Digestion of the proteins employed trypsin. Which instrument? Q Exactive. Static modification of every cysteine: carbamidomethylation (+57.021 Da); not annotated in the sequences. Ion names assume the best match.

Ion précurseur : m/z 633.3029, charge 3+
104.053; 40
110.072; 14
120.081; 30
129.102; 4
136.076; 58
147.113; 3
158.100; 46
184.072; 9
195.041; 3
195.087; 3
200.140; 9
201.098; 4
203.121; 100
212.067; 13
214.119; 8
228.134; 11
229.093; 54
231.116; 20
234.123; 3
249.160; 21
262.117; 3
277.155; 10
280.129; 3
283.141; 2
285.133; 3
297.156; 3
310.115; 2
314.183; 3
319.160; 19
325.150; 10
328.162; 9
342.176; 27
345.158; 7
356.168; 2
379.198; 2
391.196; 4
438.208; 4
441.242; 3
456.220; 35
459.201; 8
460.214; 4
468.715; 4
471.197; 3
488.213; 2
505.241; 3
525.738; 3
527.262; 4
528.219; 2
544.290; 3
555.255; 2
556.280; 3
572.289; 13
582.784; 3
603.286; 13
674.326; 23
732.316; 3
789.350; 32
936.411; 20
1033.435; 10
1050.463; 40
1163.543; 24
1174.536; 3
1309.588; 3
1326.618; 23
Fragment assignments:
m/z 147.11: y1 +K
m/z 319.16: y3 +GD
m/z 456.22: y4 +H
m/z 603.29: y5 +F
m/z 674.33: y6 +A
m/z 789.35: y7 +D
m/z 936.41: y8 +F
m/z 468.72: y8^2+
m/z 1050.46: y9 +N
m/z 525.74: y9^2+
m/z 1163.54: y10 +L
m/z 1326.62: y11 +Y
m/z 231.12: b2 +MV
m/z 345.16: b3 +N
m/z 459.20: b4 +N
m/z 572.29: b5 +I
m/z 129.10: y1-H2O
m/z 438.21: y4-H2O
m/z 1033.44: y9-NH3
m/z 1309.59: y11-NH3
m/z 555.26: b5-NH3
m/z 203.12: a2
m/z 544.29: a5
m/z 195.09: int. HG
m/z 200.14: int. NI-CO
m/z 201.10: int. NN-CO
m/z 214.12: int. VN
m/z 228.13: int. NI
m/z 229.09: int. NN
m/z 234.12: int. NF-CO
m/z 249.16: int. IY-CO
m/z 262.12: int. NF
m/z 277.16: int. IY
m/z 285.13: int. FH
m/z 310.12: int. HGD
m/z 328.16: int. VNN
m/z 342.18: int. NNI
m/z 391.20: int. NIY
m/z 441.24: int. VNNI
m/z 471.20: int. DAFH
m/z 505.24: int. NNIY
m/z 104.05: Imm-M
m/z 110.07: Imm-H
m/z 120.08: Imm-F
m/z 136.08: Imm-Y
Candidate: MVNNIYLNFDAFHGDK
ID confidence: 0.99
Calculated monoisotopic mass: 1896.8829 Da; Mass error: +2.1 ppm; Bonds covered: 13 of 15; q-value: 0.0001; Observed mass: 1896.887 Da